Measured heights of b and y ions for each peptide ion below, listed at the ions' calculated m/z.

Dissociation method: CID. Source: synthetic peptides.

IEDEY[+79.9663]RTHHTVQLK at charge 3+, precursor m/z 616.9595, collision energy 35
803.872; 100% y12^2
795.341; 48% b12^2
868.394; 30% y13^2
588.372; 25% y5
851.883; 24% b13^2
746.359; 22% y11^2
681.777; 18% b10^2
562.724; 16% b8^2
560.323; 15% y9^2
243.134; 12% b2
487.203; 12% b4
725.430; 10% y6
358.161; 8% b3
731.312; 8% b11^2
363.219; 7% y6^2
431.748; 6% y7^2
631.253; 6% b9^2
730.233; 6% b5
388.255; 5% y3
1124.441; 5% b8
482.272; 4% y8^2
494.195; 4% b7^2
862.489; 4% y7
260.197; 3% y2
886.334; 2% b6
963.537; 2% y8
987.382; 2% b7

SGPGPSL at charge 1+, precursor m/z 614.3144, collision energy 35
470.261; 100% y5
316.187; 14% y3
483.220; 7% b6
527.282; 3% y6
373.208; 2% y4
396.188; 2% b5
299.135; 1% b4

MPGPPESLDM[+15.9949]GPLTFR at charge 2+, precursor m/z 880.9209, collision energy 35
766.874; 100% y14^2
738.364; 92% y13^2
815.401; 80% y15^2
837.429; 65% y7
1378.667; 38% y12
924.413; 33% b9
690.393; 29% y6
1152.572; 27% y10
952.456; 25% y8
1532.741; 18% y14
1065.540; 14% y9
633.372; 13% y5
322.187; 12% y2
423.235; 12% y3
689.837; 9% y12^2
609.270; 8% b6
696.302; 8% b7
1281.614; 7% y11
1475.720; 7% y13
809.386; 6% b8
1338.607; 5% b13
383.175; 3% b4
1071.448; 3% b10
1586.723; 3% b15
533.273; 2% y9^2
1128.470; 2% b11
1439.655; 2% b14

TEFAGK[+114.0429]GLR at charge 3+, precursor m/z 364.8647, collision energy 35
431.748; 100% y7^2
231.098; 32% b2
345.224; 19% y3
322.696; 13% y5^2
358.214; 9% y6^2
374.685; 6% b6^2
644.384; 6% y5
294.185; 4% y4^2
378.166; 4% b3
403.196; 4% b7^2
449.203; 4% b4
496.270; 4% y8^2
175.119; 3% y1
288.203; 3% y2
506.225; 1% b5

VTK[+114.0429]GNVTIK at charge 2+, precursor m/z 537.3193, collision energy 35
437.261; 100% y7^2
487.785; 81% y8^2
631.377; 68% y6
443.261; 44% b3
873.515; 28% y7
927.526; 23% b8
500.283; 22% b4
460.313; 20% y4
361.245; 14% y3
574.356; 14% y5
814.442; 13% b7
713.394; 12% b6
357.201; 11% b6^2
614.326; 8% b5
201.123; 7% b2
260.197; 7% y2
407.725; 7% b7^2
464.267; 7% b8^2
287.682; 4% y5^2
250.645; 3% b4^2
230.660; 2% y4^2
974.563; 2% y8

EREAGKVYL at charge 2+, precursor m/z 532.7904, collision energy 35
467.243; 100% b8^2
770.416; 86% b7
295.165; 77% y2
468.269; 64% y8^2
671.347; 56% b6
385.711; 24% b7^2
486.231; 8% b4
543.252; 6% b5
394.234; 5% y3
286.151; 4% b2
415.194; 4% b3
650.387; 3% y6
779.430; 3% y7
336.177; 2% b6^2
579.350; 2% y5
522.329; 1% y4
933.479; 1% b8

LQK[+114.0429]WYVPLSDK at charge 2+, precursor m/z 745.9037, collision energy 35
559.309; 100% y5
625.332; 57% y9^2
932.499; 57% b6
1007.520; 43% y8
484.288; 28% b3
821.440; 28% y7
658.377; 26% y6
1249.658; 23% y9
670.367; 17% b4
689.362; 17% y10^2
833.430; 14% b5
571.821; 9% b8^2
349.172; 7% y3
242.150; 5% b2
1142.636; 5% b8
615.338; 4% b9^2
262.140; 3% y2
1229.668; 3% b9
1344.695; 3% b10
462.256; 2% y4
466.753; 2% b6^2
504.263; 2% y8^2
329.692; 1% y6^2
515.279; 1% b7^2

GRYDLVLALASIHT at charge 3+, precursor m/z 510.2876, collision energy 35
705.399; 100% b13^2
444.751; 54% b8^2
501.293; 54% b9^2
528.278; 54% y5
457.241; 47% y4
536.811; 41% b10^2
641.362; 31% y6
409.232; 17% b7^2
580.327; 17% b11^2
704.373; 16% b6
888.494; 16% b8
413.245; 15% y8^2
492.220; 15% b4
370.208; 13% y3
712.399; 13% y7
817.457; 8% b7
356.703; 7% y7^2
352.690; 6% b6^2
321.184; 5% y6^2
257.124; 4% y2
636.869; 4% b12^2
825.483; 3% y8
605.304; 2% b5